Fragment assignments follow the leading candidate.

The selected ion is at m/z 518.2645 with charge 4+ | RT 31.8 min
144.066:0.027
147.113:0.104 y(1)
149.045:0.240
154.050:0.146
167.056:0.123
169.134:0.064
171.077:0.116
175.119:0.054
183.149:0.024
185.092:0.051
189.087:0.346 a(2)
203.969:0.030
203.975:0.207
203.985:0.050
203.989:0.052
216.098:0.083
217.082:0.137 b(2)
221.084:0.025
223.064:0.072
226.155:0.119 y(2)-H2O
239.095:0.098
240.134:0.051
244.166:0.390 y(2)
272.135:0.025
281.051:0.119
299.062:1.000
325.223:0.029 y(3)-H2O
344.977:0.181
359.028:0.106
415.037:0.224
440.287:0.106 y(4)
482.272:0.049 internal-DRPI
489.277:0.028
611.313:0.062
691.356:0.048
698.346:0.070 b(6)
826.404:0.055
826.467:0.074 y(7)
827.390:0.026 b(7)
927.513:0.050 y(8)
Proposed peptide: SEDRPIESQTTEEKPVPK - fairly confident, 90%
Elemental formula: C87H144N24O34; Precursor error: +0.6 ppm; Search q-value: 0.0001

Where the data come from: Digested with trypsin. Acquisition was done on Q Exactive.